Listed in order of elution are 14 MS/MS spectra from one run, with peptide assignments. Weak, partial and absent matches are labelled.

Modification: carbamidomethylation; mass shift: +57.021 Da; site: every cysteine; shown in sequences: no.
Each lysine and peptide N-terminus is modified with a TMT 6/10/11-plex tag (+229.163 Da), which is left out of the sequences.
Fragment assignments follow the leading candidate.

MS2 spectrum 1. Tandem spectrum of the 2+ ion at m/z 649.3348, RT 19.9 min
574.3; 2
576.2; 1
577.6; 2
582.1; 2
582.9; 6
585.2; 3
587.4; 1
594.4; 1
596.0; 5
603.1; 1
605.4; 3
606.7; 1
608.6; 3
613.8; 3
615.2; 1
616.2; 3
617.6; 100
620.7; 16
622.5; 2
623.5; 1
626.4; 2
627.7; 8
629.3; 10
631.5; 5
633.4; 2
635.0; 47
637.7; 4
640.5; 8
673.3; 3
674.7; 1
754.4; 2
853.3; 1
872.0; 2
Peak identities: nothing assigned
Shortlist:
  SSLGM[Oxidation]VESSR, probability 60%

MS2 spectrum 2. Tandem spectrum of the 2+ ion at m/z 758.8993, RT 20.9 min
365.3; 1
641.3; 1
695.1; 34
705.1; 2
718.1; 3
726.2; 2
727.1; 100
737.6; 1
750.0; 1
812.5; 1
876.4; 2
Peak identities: 641.3 -> b3 +YM[Oxidation]T
Shortlist:
  YM[Oxidation]TPM[Oxidation]QQK, probability 60%

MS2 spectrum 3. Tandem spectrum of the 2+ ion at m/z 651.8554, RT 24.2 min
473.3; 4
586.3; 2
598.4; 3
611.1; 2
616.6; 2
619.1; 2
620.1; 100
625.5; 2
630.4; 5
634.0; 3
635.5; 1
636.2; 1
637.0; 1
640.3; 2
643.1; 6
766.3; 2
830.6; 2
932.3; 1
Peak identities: 830.6 -> y8, 473.3 -> b2 +QD, 640.3 -> b4-NH3
Shortlist:
  QDLAAGM[Oxidation]PVR, probability 90%
Chemical formula: C52[13C]4H96N15[15N]O17S | Calculated monoisotopic mass: 1301.6965 Da

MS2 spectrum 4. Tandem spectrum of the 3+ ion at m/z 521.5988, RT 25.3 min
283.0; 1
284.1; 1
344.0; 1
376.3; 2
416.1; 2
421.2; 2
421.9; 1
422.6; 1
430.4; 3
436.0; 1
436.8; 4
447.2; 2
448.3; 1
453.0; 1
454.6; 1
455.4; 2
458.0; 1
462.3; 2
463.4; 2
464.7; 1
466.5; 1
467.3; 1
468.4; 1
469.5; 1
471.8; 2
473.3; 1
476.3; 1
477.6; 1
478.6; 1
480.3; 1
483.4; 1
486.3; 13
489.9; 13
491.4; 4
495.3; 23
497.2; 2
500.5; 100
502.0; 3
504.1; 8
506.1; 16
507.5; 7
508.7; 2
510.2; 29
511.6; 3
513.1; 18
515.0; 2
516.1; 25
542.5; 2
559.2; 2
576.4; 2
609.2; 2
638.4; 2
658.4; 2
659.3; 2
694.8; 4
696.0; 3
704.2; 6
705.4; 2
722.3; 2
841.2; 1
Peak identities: 576.4 -> y4, 722.3 -> b4, 694.8 -> b9++
Shortlist:
  M[Oxidation]MTLHQQCIR, probability 65%
  MM[Oxidation]TLHQQCIR, probability 35%
These differ only in where the modification sits.

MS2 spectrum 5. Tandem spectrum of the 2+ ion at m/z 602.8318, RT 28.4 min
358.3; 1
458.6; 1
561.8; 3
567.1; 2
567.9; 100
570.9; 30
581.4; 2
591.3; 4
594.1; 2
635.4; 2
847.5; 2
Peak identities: 358.3 -> b1 +Q
Shortlist:
  QPDLTM[Oxidation]VR, probability 90%
Chemical formula: C48[13C]4H90N13[15N]O16S | Calculated monoisotopic mass: 1203.6484 Da

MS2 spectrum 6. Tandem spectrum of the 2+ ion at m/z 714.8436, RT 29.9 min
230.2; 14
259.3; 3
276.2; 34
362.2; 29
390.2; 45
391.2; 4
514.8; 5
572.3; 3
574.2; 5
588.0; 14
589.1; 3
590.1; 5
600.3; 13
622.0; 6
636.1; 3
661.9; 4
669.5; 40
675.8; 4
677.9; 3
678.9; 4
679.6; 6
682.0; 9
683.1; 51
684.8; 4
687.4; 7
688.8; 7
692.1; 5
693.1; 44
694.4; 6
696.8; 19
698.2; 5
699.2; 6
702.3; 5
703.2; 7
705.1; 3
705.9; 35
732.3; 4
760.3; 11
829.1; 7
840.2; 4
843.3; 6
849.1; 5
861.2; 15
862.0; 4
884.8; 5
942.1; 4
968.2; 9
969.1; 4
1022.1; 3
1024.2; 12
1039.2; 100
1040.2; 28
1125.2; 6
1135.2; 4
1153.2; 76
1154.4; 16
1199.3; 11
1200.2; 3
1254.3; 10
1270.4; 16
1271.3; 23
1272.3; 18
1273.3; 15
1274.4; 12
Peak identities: 276.2 -> y2 +TR, 669.5 -> y5 +TYE, 829.1 -> y6 +C, 942.1 -> y7 +L, 1039.2 -> y8 +P, 390.2 -> b1 +C, 600.3 -> b3 +PL, 760.3 -> b4 +C, 861.2 -> b5 +T, 1024.2 -> b6 +Y, 1153.2 -> b7 +E, 1254.3 -> b8 +T, 843.3 -> b5-H2O, 362.2 -> a1, 572.3 -> a3, 705.9 -> p-H2O++, 391.2 -> b1 iso1, 862.0 -> b5 iso1, 1040.2 -> y8 iso1, 1154.4 -> b7 iso1
Shortlist:
  CPLCTYETR, probability 99%
Chemical formula: C57[13C]4H98N15[15N]O19S2 | Calculated monoisotopic mass: 1427.6740 Da

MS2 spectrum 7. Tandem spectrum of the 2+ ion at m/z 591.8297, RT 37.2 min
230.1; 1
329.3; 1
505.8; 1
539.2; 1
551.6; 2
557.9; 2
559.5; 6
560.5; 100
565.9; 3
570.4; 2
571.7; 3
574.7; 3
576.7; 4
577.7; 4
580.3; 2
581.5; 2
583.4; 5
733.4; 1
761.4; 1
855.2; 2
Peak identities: nothing assigned
Shortlist:
  VQFGVM[Oxidation]TR, probability 60%

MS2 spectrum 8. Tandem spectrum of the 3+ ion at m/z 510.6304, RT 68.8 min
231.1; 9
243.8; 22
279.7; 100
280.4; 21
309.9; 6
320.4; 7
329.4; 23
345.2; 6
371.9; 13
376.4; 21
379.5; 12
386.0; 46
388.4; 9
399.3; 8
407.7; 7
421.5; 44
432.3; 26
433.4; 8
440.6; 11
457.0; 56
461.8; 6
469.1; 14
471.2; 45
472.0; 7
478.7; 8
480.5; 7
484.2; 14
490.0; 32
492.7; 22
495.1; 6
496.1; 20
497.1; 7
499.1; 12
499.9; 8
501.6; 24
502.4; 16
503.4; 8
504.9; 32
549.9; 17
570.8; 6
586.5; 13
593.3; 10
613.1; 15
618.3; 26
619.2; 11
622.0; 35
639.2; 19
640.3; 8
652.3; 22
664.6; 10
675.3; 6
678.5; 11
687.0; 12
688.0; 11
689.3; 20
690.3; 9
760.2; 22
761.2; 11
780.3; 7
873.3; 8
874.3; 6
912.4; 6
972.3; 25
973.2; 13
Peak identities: 432.3 -> y4, 618.3 -> y5 +W, 689.3 -> y6 +A, 760.2 -> y7 +A, 873.3 -> y8 +L, 972.3 -> y9 +V, 279.7 -> b3++ +RGD, 329.4 -> b4++ +V, 421.5 -> b6++ +LA, 912.4 -> b7 +A, 457.0 -> b7++, 549.9 -> b8++ +W, 593.3 -> b9++ +S, 622.0 -> b10++ +G, 678.5 -> b11++ +I, 639.2 -> b4-H2O, 386.0 -> b5++ or b1, 504.9 -> p-H2O+++, 433.4 -> y4 iso1, 619.2 -> y5 iso1, 690.3 -> y6 iso1, 761.2 -> y7 iso1, 874.3 -> y8 iso1, 973.2 -> y9 iso1
Shortlist:
  RGDVLAAWSGIR, probability 90%
Chemical formula: C65[13C]4H113N20[15N]O18 | Calculated monoisotopic mass: 1528.8677 Da

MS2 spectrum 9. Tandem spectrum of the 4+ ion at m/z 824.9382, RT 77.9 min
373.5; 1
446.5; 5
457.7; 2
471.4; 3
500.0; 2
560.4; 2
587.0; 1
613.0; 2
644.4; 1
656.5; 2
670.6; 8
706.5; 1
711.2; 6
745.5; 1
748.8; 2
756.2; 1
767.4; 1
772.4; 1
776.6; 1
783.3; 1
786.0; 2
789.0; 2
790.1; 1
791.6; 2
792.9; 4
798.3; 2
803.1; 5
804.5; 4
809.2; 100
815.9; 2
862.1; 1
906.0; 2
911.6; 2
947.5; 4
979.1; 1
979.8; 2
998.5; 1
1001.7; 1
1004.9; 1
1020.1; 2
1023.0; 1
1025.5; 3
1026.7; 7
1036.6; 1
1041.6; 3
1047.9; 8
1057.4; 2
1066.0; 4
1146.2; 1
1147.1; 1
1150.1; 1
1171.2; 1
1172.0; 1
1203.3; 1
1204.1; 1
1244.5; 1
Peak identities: 446.5 -> y5++, 791.6 -> y11++, 906.0 -> y14++ +GAT, 471.4 -> b5++, 670.6 -> b9++
Shortlist:
  SAKPVGPEDM[Oxidation]GATAVYELDTEKER, probability 99%
Chemical formula: C134[13C]12H237N32[15N]3O48S | Calculated monoisotopic mass: 3295.7215 Da

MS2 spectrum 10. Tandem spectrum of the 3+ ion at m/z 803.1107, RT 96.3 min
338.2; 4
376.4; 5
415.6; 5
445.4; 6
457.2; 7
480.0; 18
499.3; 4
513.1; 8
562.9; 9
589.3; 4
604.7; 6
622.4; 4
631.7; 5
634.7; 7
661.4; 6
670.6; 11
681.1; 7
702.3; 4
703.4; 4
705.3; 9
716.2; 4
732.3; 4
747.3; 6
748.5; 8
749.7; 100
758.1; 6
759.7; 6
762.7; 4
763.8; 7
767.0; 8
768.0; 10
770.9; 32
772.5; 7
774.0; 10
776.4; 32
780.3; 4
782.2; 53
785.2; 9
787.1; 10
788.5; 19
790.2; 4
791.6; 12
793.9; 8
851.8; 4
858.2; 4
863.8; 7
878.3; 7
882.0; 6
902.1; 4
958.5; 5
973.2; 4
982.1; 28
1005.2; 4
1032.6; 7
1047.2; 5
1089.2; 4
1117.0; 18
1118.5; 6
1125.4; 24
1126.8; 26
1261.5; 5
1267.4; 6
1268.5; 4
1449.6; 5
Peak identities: 958.5 -> y6, 480.0 -> y6++, 681.1 -> y10++, 982.1 -> y15++, 1032.6 -> y16++ +T, 445.4 -> b2 +NT, 705.3 -> b4 +PY, 1449.6 -> b11, 882.0 -> b14++ +EAL, 1117.0 -> b16++ +LK, 776.4 -> a5, 793.9 -> y12-NH3++ or y12-H2O++
Shortlist:
  NTPYVNEVSTDEALLKR, probability 99%
Chemical formula: C100[13C]8H177N25[15N]2O34 | Calculated monoisotopic mass: 2406.3160 Da

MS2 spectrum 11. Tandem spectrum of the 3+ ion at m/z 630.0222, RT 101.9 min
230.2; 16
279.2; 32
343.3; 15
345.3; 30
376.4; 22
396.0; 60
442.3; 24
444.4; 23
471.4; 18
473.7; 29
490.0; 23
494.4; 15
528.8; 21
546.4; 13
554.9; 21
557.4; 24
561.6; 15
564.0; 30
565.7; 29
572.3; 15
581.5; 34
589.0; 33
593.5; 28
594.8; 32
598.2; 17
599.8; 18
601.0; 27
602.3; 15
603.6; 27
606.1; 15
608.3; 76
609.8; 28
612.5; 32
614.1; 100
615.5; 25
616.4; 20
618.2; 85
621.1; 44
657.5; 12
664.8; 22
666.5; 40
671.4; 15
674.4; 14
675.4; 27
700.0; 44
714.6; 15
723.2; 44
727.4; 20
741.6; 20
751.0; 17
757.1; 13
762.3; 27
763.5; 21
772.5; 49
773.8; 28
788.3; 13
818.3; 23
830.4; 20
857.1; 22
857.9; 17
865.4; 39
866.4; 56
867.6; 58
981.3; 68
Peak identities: 345.3 -> y3 +GIR, 444.4 -> y4 +V, 557.4 -> y5 +L, 279.2 -> y5++, 727.4 -> y7 +GL, 564.0 -> y11++, 471.4 -> b2 +QL, 675.4 -> b4 +GM[Oxidation], 762.3 -> b5 +S, 581.5 -> b9++, 609.8 -> b10++ +G, 666.5 -> b11++ +L, 723.2 -> b12++ +L, 772.5 -> b13++ +V, 601.0 -> b10-H2O++, 657.5 -> b4-H2O or b11-H2O++
Shortlist:
  QLGM[Oxidation]SPSQSGLLVGIR, probability 90%
Chemical formula: C78[13C]4H143N22[15N]O25S | Calculated monoisotopic mass: 1887.0451 Da

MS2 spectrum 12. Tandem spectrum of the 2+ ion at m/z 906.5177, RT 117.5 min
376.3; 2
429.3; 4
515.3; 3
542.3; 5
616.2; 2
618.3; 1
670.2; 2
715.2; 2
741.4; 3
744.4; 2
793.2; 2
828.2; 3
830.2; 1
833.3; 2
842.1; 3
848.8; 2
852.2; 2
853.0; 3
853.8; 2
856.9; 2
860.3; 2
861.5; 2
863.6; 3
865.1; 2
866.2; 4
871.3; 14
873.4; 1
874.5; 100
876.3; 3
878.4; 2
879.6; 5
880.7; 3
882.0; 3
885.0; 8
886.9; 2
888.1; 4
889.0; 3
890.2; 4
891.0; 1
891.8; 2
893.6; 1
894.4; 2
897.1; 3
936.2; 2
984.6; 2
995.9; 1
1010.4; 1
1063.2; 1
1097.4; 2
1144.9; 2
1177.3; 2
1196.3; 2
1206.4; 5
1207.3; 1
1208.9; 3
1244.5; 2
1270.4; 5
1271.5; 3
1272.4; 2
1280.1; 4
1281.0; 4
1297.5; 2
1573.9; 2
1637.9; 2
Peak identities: 515.3 -> y4, 429.3 -> b2 +AQ, 542.3 -> b3 +L, 984.6 -> b7, 1297.5 -> b10 +IVT
Shortlist:
  AQLPVM[Oxidation]VIVTPQDR, probability 90%
Chemical formula: C77[13C]4H139N20[15N]O23S | Calculated monoisotopic mass: 1811.0178 Da

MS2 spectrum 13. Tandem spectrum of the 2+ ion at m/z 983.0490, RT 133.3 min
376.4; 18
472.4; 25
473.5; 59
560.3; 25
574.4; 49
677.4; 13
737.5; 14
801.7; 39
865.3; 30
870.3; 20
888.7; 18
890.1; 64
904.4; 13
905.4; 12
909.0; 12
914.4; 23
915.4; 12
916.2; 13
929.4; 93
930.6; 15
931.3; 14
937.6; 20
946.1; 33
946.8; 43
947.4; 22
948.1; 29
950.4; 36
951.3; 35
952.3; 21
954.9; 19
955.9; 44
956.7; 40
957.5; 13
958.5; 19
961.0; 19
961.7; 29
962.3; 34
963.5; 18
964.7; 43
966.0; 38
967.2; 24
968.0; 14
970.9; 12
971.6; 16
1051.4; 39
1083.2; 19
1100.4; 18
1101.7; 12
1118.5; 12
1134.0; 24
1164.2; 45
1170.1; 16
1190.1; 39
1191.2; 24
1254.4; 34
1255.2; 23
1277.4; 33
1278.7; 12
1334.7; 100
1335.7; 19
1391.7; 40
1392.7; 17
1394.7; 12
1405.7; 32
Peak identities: 376.4 -> y1 +K, 473.5 -> y2 +P, 560.3 -> y3 +S, 801.7 -> y5 +LQ, 914.4 -> y6 +L, 1100.4 -> y7 +W, 1391.7 -> y9 +YQ, 574.4 -> b4, 865.3 -> b6 +YQ, 1051.4 -> b7 +W, 1277.4 -> b9 +LL, 1405.7 -> b10 +Q, 915.4 -> y6 iso1, 1392.7 -> y9 iso1
Shortlist:
  ASADYQWLLQSPK, probability 99%
Chemical formula: C85[13C]8H143N19[15N]2O25 | Calculated monoisotopic mass: 1964.0773 Da

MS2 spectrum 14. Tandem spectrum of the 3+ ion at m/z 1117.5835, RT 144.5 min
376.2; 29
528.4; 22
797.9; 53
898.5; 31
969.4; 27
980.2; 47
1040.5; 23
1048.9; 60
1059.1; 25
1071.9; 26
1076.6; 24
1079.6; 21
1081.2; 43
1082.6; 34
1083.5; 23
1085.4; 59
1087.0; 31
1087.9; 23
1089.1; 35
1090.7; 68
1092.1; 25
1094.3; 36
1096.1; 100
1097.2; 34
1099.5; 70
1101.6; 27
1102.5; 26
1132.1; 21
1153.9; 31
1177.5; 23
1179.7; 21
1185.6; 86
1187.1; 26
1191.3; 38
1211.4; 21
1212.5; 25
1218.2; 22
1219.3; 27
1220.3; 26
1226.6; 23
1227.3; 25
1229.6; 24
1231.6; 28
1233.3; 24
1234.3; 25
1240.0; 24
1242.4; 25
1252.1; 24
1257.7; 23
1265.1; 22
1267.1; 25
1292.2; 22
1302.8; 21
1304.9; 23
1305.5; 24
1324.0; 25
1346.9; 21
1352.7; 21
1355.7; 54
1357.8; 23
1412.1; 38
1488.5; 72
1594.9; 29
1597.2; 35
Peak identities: 376.2 -> y1 +K, 980.2 -> y7, 1594.9 -> y10 +PCK, 797.9 -> y10++, 1191.3 -> y16++, 1227.3 -> y17++ +A, 1355.7 -> y20++ +TGV, 1412.1 -> y21++ +I, 528.4 -> b3 +NIA, 898.5 -> b7, 969.4 -> b8 +A, 1488.5 -> b23++, 1218.2 -> y17-H2O++, 1346.9 -> y20-H2O++, 1302.8 -> b11-H2O, 1304.9 -> b20-H2O++ or y19++
Shortlist:
  NIAITGVAYTSECFPCKPGTYADK, probability 90%
Chemical formula: C141[13C]12H239N32[15N]3O44S2 | Calculated monoisotopic mass: 3349.7295 Da

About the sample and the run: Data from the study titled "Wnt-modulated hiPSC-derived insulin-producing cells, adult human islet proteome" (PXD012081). Sample organism: Homo sapiens. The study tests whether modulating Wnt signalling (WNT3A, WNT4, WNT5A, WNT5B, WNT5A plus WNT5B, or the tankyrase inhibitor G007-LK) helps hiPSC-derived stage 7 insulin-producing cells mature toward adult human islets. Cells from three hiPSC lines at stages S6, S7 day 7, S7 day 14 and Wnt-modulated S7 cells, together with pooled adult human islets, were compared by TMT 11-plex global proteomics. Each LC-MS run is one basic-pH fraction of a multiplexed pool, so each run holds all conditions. Enzyme: trypsin. These are CID spectra acquired on Orbitrap Fusion. Fragment masses are of low resolution, good to about 0.5 m/z.